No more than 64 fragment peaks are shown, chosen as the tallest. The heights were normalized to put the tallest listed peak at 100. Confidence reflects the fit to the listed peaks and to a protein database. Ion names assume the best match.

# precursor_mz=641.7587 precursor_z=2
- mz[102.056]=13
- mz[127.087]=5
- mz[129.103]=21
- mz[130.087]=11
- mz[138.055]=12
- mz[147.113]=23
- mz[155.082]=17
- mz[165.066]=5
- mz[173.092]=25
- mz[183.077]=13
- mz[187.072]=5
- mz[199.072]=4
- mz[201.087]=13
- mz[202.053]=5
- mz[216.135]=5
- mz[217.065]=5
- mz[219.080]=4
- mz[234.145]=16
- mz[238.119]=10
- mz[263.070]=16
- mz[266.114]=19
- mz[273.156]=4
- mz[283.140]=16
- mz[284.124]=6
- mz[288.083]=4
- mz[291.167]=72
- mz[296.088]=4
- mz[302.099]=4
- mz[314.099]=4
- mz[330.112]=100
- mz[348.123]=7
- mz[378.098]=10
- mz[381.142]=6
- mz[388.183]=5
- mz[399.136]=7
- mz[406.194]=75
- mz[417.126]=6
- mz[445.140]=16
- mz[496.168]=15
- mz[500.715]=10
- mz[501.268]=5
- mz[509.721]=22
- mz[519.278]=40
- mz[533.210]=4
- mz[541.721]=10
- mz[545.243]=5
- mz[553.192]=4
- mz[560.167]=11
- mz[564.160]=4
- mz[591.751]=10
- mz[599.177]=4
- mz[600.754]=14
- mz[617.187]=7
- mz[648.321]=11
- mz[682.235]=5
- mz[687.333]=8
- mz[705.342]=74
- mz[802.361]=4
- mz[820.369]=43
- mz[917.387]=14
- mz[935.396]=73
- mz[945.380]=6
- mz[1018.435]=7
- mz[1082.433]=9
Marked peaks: 330.11 b3-H2O, 406.19 y4, 705.34 y7, 935.40 y9, 291.17 y3, 820.37 y8, 519.28 y5, 173.09 a2, 147.11 y1, 509.72 y10-CH4SO^2, 129.10 y1-H2O, 234.15 y2, 263.07 internal M[+15.9949]D, 445.14 b4-H2O, 917.39 y9-H2O, 183.08 b2-H2O, 102.06 a1, 201.09 b2, 560.17 b5-H2O, 648.32 y6, 130.09 y1-NH3, 378.10 internal M[+15.9949]DD, 541.72 y10^2, 1082.43 y10, 687.33 y7-H2O, 1018.44 y10-CH4SO, 617.19 b6-H2O, 348.12 b3, 417.13 internal DDGE, 284.12 b3-CH4SO, 501.27 y5-H2O, 187.07 internal GE, 388.18 y4-H2O, 216.14 y2-H2O, 802.36 y8-H2O, 273.16 y3-H2O, 219.08 internal AM[+15.9949], 288.08 internal DDG, 302.10 internal DGE, 533.21 y10-NH3^2
Interpretation: EAM[+15.9949]DDGEIDGSK
Assignment confidence: 99%
Modifications: oxidation on M3
Chemical formula: C49H79N13O25S
Calculated mass: 1281.5031 Da
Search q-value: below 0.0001
Source protein: Nucleolin (ncl, A0A671Z3U5)
Protein positions: 591-602
Organism: Sparus aurata

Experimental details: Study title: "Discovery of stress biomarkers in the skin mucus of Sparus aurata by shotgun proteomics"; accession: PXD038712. The biological material was derived from Sparus aurata. Gilthead seabream were exposed to mild and more intense levels of different stressors (overcrowding, repeated net-handling, hypoxia) in triplicate tanks, with four fish per tank sampled. Skin mucus proteomes were profiled by shotgun proteomics to find minimally invasive stress biomarkers and stress-related pathway changes. Sample details: material: skin mucus; treatment: hypoxia. The proteins had been digested by trypsin. These spectra were measured on Q Exactive.